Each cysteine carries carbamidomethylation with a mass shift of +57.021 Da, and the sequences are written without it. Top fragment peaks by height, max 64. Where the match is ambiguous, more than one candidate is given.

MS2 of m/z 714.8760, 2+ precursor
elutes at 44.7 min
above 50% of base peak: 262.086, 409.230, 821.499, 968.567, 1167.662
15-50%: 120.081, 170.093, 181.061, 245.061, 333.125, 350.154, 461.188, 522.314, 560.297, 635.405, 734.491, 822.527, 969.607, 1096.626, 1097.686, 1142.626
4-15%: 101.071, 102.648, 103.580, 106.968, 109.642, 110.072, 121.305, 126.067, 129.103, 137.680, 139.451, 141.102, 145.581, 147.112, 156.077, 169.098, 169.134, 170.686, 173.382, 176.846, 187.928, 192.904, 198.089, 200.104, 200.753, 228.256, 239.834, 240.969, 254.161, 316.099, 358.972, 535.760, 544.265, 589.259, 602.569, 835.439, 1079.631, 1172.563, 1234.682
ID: NM[+15.9949]AQFSVLLPRH
Chance of being right: 99%
Modified residues: oxidation on M2; Elemental formula: C63H101N19O17S; Error: +2.2 ppm; Bond coverage: 8 of 11; Neutral mass: 1427.737 Da
Ions assigned:
101.071,imm Q
110.072,imm H
120.081,imm F
156.077,y1
198.089,b2-CH4SO
200.104,AQ internal
245.061,b2-NH3
254.161,PR internal
262.086,b2
316.099,b3-NH3
333.125,b3
409.230,y3
522.314,y4
635.405,y5
821.499,y7
968.567,y8
1096.626,y9
1167.662,y10

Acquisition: The material is from Homo sapiens. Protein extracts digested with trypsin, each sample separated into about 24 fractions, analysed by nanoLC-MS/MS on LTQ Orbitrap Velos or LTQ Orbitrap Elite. Acquired with HCD fragmentation.